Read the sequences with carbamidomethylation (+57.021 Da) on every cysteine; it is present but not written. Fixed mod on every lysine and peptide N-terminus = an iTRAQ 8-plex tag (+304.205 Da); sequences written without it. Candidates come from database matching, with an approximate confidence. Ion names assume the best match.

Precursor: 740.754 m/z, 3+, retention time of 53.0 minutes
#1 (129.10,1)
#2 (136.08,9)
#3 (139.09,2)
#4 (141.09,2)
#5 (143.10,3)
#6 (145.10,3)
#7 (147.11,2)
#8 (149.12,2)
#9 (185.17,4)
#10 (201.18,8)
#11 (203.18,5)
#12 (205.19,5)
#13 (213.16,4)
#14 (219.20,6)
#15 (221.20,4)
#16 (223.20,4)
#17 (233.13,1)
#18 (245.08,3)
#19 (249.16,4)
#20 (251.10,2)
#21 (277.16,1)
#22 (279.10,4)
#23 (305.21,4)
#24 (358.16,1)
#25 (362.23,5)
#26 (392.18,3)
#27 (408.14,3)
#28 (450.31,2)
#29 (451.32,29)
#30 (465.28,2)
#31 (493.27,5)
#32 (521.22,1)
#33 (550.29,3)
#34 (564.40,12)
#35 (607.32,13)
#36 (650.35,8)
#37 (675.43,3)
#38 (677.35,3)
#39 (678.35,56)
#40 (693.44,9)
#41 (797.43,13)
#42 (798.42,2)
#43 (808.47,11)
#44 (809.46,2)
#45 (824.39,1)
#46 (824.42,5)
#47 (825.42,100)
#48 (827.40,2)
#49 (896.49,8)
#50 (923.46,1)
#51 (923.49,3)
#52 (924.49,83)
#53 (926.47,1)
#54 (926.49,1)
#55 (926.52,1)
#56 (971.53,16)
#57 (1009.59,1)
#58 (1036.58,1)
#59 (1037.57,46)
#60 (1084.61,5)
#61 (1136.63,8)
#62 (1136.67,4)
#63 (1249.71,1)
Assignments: y1 = 451.32 | y2 = 564.40 | y3 = 693.44 | y4 = 808.47 | y5 = 971.53 | y6 = 1084.61 | b1 = 362.23 | b2 = 493.27 | b3 = 550.29 | b4 = 607.32 | b5 = 678.35 | b6 = 825.42 | b7 = 924.49 | b8 = 1037.57 | b9 = 1136.63 | y3-H2O = 675.43 | a2 = 465.28 | a5 = 650.35 | a6 = 797.43 | a7 = 896.49 | VL-CO internal = 185.17 | VL internal = 213.16 | DE internal = 245.08 | YD-CO internal = 251.10 | YD internal = 279.10 | DEL internal = 358.16 | LYD internal = 392.18 | YDE internal = 408.14 | LYDE internal = 521.22 | Y immonium = 136.08 | tag ion = 305.21
First choice: GMGGAFVLVLYDELK, 50%; GMGGAFVLVLYDEIK, 50%
The sequence fits with Ile and with Leu.
Precursor neutral mass: 2219.240 Da

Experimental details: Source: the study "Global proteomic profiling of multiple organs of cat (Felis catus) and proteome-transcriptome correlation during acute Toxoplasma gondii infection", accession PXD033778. Material from Felis catus was analysed. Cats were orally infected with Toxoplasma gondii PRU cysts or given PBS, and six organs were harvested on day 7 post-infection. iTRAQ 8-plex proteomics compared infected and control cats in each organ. Sample details: time: 7 days post-infection. Digestion was done with trypsin. Spectra from TripleTOF 5600.